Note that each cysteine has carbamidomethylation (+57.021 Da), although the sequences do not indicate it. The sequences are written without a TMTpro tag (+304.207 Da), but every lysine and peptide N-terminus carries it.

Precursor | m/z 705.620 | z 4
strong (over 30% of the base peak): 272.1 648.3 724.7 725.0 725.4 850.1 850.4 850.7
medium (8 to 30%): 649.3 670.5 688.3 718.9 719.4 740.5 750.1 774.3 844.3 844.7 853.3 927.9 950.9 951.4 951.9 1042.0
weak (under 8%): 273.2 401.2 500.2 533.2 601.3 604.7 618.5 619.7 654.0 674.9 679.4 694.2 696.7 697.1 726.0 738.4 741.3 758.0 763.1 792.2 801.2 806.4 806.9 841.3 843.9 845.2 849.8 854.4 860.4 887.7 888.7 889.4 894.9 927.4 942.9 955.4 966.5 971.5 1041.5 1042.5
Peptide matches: {"VEDPDRVPGQTLNQLDHTVEPR": "99%"}
Elemental formula: C114[13C]7H196N34[15N]2O41
Monoisotopic mass: 2818.4534 Da
Bond coverage: 11 of 21
From protein: SRPBCC domain-containing protein (KY5_1826c, A0A291Q5Y5)
Position in protein: 69-90
Assigned peaks:
648.3	b3+
725.0	y19+++
850.4	b20+++
272.1	y2+
649.3	b3+ iso1
740.5	b17+++
1042.0	b16++
774.3	b18+++
853.3	y7+
927.9	b14++
750.1	b11++
738.4	y6+
500.2	y4+
854.4	y7+ iso1
860.4	b5+
533.2	b2+
966.5	y8+
601.3	y5+
401.2	y3+

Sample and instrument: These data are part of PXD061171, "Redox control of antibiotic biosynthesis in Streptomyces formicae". Species: Streptomyces formicae. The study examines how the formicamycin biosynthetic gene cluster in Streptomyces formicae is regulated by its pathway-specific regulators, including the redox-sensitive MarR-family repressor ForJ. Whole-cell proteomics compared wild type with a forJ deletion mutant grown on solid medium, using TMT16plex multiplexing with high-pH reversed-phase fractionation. The sample: material: whole-cell biomass; medium: SFM agar; time: 5 days growth. Digestion was done with trypsin. Recorded with CID fragmentation (instrument: Orbitrap Eclipse). Fragments were measured at unit resolution, so match them within 0.5 m/z.